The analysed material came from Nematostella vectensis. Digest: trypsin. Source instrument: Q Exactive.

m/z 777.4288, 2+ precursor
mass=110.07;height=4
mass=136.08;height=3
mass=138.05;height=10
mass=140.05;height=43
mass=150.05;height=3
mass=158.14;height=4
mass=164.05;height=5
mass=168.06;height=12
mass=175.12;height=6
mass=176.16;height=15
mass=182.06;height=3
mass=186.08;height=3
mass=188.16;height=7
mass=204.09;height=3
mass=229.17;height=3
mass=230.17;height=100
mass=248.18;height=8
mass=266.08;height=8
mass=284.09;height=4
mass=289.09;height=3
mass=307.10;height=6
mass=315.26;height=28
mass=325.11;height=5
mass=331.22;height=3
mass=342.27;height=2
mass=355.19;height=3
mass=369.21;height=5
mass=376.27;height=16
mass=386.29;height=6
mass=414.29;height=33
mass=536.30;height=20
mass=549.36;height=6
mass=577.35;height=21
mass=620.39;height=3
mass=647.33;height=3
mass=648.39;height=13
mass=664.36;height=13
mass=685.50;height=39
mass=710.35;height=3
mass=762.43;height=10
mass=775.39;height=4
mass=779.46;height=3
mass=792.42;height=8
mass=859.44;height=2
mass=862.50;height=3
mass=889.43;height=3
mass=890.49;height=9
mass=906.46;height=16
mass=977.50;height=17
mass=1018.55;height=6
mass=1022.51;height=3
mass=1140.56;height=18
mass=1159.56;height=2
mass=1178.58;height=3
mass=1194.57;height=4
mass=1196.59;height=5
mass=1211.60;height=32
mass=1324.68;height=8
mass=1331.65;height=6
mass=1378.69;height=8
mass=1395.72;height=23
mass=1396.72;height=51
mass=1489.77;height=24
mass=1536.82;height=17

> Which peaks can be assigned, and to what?
376.27 is y1, 536.30 is y2, 664.36 is y3, 792.42 is y4, 906.46 is y5, 977.50 is y6, 1140.56 is y7, 1211.60 is y8, 414.29 is b2, 577.35 is b3, 648.39 is b4, 762.43 is b5, 890.49 is b6, 1018.55 is b7, 1178.58 is b8, 647.33 is y3-NH3, 775.39 is y4-NH3, 889.43 is y5-NH3, 1194.57 is y8-NH3, 315.26 is a1, 386.29 is a2, 549.36 is a3, 620.39 is a4, 862.50 is a6, 136.08 is imm Y, 230.17 is tag ion

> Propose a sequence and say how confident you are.
[+229.1629]-IAYANQQC[+57.0215]K[+229.1629], 99%

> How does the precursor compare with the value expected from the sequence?
Using the theoretical m/z of 777.4291, one obtains an error of -0.4 ppm.